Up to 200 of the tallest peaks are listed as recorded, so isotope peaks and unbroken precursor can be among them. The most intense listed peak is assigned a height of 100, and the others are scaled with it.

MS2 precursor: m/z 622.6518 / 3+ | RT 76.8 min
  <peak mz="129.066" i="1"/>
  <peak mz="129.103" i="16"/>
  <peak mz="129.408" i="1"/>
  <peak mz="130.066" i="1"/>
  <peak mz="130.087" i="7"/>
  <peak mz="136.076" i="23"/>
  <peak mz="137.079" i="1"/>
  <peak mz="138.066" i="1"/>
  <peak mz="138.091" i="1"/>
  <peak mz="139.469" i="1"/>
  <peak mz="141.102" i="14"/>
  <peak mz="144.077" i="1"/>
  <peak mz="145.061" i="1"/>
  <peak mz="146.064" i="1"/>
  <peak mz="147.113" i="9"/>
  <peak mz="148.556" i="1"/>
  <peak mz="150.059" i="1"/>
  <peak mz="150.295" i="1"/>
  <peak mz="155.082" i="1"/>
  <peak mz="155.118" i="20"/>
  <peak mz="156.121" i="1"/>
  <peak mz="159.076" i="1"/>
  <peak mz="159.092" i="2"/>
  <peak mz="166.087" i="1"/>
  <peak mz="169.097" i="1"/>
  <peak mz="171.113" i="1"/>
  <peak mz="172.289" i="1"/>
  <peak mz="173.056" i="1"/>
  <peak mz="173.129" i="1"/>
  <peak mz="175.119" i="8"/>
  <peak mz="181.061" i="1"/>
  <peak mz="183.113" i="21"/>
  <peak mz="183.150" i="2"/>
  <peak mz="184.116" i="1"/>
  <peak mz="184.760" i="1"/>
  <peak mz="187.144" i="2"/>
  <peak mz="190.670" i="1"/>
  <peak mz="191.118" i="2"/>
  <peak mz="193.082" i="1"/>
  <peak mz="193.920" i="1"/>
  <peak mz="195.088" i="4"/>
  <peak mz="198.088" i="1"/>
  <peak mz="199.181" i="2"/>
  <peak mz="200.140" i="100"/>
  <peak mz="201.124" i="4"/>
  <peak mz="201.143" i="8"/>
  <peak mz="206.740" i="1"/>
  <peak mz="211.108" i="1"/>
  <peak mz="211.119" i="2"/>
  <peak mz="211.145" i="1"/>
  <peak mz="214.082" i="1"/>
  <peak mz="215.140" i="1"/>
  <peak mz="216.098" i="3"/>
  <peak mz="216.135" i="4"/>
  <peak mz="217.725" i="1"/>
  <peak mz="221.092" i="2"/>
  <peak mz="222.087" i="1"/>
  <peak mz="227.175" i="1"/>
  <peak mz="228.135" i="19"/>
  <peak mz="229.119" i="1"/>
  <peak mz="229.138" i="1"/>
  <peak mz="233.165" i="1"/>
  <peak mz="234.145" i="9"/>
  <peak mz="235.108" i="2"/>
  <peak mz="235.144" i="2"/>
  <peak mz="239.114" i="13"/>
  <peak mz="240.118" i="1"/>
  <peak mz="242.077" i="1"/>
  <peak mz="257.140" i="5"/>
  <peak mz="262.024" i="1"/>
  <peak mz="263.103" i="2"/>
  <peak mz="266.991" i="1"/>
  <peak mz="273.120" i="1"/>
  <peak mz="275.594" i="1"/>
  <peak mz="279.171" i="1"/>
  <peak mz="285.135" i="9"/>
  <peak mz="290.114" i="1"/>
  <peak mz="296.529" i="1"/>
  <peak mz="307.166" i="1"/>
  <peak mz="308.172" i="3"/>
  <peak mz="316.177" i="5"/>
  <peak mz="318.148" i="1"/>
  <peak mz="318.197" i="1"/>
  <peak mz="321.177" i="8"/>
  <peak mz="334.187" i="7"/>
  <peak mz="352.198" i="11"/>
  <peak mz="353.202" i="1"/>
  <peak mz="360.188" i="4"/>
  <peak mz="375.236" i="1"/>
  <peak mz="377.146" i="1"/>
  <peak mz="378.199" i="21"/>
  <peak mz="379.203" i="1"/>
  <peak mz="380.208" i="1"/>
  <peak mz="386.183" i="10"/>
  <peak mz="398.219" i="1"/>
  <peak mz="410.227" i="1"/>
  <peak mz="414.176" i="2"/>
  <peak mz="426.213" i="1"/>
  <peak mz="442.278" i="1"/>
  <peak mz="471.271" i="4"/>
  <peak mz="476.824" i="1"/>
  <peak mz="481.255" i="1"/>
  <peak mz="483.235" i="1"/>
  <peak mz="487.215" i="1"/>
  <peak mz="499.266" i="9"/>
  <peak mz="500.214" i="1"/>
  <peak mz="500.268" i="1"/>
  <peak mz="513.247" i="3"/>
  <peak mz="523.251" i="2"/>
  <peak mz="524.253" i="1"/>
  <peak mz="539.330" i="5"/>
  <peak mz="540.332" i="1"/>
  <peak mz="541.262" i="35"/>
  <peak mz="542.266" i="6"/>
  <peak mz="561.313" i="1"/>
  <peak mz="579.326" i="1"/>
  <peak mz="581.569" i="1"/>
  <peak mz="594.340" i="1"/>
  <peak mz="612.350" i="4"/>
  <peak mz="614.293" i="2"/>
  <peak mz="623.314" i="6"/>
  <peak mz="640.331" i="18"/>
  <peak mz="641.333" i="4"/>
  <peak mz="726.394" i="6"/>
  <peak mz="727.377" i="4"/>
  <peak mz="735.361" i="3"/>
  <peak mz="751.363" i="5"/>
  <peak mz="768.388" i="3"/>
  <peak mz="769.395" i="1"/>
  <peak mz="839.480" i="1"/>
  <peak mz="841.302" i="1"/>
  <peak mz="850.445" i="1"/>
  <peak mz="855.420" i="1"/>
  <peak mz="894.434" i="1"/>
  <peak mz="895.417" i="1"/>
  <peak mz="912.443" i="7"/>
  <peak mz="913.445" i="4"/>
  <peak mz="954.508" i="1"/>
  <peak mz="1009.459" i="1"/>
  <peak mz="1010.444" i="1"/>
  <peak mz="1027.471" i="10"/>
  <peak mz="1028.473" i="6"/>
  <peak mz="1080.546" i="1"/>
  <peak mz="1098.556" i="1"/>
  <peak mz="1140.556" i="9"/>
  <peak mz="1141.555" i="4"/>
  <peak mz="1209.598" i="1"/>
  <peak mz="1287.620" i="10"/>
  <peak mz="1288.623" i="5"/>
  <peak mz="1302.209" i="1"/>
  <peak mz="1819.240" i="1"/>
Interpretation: NIITHFIDGSQVYGSSK - 99%
Theoretical neutral mass: 1864.9319 Da
Error: +0.9 ppm
Intensity explained: 73%
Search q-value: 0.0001
Explained peaks: y1 (147.113), y2 (234.145), y3 (321.177), y4 (378.199), y5 (541.262), y6 (640.331), y7 (768.388), y8 (855.420), y9 (912.443), y10 (1027.471), y11 (1140.556), y12 (1287.620), b2 (228.135), b5 (579.326), b6 (726.394), b7 (839.480), b8 (954.508), b10 (1098.556), y1-H2O (129.103), y1-NH3 (130.087), y2-H2O (216.135), y4-H2O (360.188), y5-H2O (523.251), y7-NH3 (751.363), y9-H2O (894.434), y9-NH3 (895.417), y10-H2O (1009.459), y10-NH3 (1010.444), b2-NH3 (211.108), b5-H2O (561.313), b10-H2O (1080.546), b11-NH3 (1209.598), a2 (200.140), int. GS (145.061), int. DG (173.056), int. IT-CO (187.144), int. SQ-H2O (198.088), int. II-CO (199.181), int. ID-CO (201.124), int. TH-CO (211.119), int. IT (215.140), int. SQ (216.098), int. YG (221.092), int. II (227.175), int. ID (229.119), int. TH (239.114), int. HF-CO (257.140), int. GSQ (273.120), int. HF (285.135), int. ITH-H2O (334.187), int. ITH (352.198), int. THF (386.183), int. HFI (398.219), int. ITHF (499.266), int. HFID (513.247), imm(Y) (136.076), imm(Y) M+1 (137.079), a2 M+1 (201.143), b2 M+1 (229.138), int. TH M+1 (240.118), int. ITH M+1 (353.202), y4 M+1 (379.203), int. ITHF M+1 (500.268), y5-H2O M+1 (524.253), y5 M+1 (542.266), y6 M+1 (641.333), y7 M+1 (769.395), y9 M+1 (913.445), y10 M+1 (1028.473), y11 M+1 (1141.555), y12 M+1 (1288.623)

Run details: Protease: trypsin. Tandem mass spectra were obtained on Q Exactive.